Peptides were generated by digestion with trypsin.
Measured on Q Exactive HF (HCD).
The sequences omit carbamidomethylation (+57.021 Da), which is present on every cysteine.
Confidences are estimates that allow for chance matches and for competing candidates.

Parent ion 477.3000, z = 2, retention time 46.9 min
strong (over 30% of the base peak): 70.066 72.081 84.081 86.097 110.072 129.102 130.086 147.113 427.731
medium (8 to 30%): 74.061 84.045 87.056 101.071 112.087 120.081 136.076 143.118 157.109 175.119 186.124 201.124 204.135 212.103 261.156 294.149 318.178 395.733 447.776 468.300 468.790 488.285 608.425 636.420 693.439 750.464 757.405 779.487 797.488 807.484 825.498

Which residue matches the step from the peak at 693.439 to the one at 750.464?
Gap: 57.025 | Match: glycine (G) | Residue mass: 57.021

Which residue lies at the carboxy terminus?
Lysine, K.

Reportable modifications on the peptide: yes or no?
None.

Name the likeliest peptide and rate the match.
RPIVGLGGGK (confidence 99%)

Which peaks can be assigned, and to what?
147.11 [y1], 204.14 [y2], 261.16 [y3], 318.18 [y4], 488.29 [y6], 797.49 [y9], 636.42 [b6], 693.44 [b7], 750.46 [b8], 807.48 [b9], 129.10 [y1-H2O], 130.09 [y1-NH3], 186.12 [y2-H2O], 395.73 [b9-NH3 2+], 608.43 [a6], 779.49 [a9], 468.79 [parent-NH3 2+], 70.07 [imm. P], 72.08 [imm. V], 84.08 [imm. K-NH3], 86.10 [imm. L/I], 112.09 [imm. R-NH3]

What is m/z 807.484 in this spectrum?
The ion observed at m/z 807.484 is b9. It represents the first 9 residues (RPIVGLGGG), charge 1+.

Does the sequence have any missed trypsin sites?
Count: 0.

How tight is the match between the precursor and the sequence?
Theory gives m/z 477.2982; the error is then +3.8 ppm.